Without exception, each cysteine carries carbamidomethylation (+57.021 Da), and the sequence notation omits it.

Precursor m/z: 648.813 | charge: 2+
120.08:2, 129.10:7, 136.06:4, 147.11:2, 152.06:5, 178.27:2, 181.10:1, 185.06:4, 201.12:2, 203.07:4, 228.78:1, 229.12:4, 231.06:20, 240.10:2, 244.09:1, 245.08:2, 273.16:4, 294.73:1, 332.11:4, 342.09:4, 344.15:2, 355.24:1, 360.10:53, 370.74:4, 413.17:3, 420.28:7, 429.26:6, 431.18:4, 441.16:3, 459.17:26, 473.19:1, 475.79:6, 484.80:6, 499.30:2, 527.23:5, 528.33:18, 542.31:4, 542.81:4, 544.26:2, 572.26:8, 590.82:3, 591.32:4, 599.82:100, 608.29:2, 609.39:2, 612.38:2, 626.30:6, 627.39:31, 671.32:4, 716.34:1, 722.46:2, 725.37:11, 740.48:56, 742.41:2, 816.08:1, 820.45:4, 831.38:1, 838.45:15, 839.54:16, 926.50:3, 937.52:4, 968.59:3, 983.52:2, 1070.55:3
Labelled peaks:
* 147.11 = y1 +K
* 527.23 = y4 +RGS(ph)
* 626.30 = y5 +V
* 725.37 = y6 +V
* 838.45 = y7 +L
* 937.52 = y8 +V
* 231.06 = b2 +DD
* 360.10 = b3 +E
* 459.17 = b4 +V
* 572.26 = b5 +L
* 671.32 = b6 +V
* 926.50 = b8 +VR
* 983.52 = b9 +G
* 129.10 = y1-H2O
* 273.16 = y3-H3PO4
* 429.26 = y4-H3PO4
* 528.33 = y5-H3PO4
* 608.29 = y5-H2O
* 627.39 = y6-H3PO4
* 740.48 = y7-H3PO4
* 820.45 = y7-H2O
* 370.74 = y7-H3PO4++
* 839.54 = y8-H3PO4
* 420.28 = y8-H3PO4++
* 968.59 = y9-H3PO4
* 484.80 = y9-H3PO4++
* 542.31 = y10-H3PO4++
* 342.09 = b3-H2O
* 441.16 = b4-H2O
* 203.07 = a2
* 332.11 = a3
* 431.18 = a4
* 544.26 = a5
* 599.82 = precursor-H3PO4++
* 201.12 = EV-CO internal
* 229.12 = EV internal
* 245.08 = DE internal
* 344.15 = DEV internal
* 355.24 = VVR internal
* 542.81 = y10-H3PO4++ isotope
Peptide candidates:
- DDEVLVVRGS(ph)K (prob. 0.99)
Molecular formula: C51H90N15O22P; Bond coverage: 9 of 10; Order not shown by the fragments: none

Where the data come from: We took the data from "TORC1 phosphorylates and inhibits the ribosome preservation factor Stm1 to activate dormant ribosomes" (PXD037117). Species listed for the study: Saccharomyces cerevisiae and Homo sapiens. Experimental condition: extract: phosphopeptides (Fe(III)-IMAC enrichment). The spectra were recorded on Orbitrap Fusion Lumos.